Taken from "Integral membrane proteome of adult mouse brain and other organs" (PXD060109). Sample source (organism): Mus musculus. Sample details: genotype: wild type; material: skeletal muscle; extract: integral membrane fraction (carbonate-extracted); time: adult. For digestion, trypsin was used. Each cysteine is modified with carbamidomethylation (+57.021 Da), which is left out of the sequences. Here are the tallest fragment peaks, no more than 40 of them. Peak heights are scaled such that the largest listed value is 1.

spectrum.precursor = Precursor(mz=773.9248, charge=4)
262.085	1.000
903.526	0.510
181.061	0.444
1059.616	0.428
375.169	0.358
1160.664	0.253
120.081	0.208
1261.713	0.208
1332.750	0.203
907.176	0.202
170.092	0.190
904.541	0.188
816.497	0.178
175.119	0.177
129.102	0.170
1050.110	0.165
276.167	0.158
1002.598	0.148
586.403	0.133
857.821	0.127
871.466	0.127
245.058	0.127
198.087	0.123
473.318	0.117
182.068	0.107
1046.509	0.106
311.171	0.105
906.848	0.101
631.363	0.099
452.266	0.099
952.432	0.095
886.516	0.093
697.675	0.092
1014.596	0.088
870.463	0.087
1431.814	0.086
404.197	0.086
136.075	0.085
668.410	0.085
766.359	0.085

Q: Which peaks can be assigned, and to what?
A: 175.119: y1 +R, 473.318: y4 +GKI, 586.403: y5 +I, 816.497: y7 +TE, 903.526: y8 +S, 452.266: y8(2+), 1002.598: y9 +V, 1059.616: y10 +G, 1160.664: y11 +T, 1261.713: y12 +T, 631.363: y12(2+), 1332.750: y13 +A, 1431.814: y14 +V, 886.516: y18(2+), 1014.596: y21(2+) +AGK, 1050.110: y22(2+) +A, 857.821: y27(3+), 906.848: y28(3+) +F, 262.085: b2 +NM[Oxidation], 375.169: b3 +L, 198.087: b2-CH4SO, 245.058: b2-NH3, 311.171: b3-CH4SO, 120.081: imm. F, 907.176: y28(3+) isotope

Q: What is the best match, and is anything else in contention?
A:
1. NM[Oxidation]LFSGTNIAAGKAVGIVATTGVSTEIGKIR (near certain, 99%)

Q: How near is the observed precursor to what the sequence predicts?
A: The calculated value is m/z 773.9248, and the resulting error is 0.0 ppm.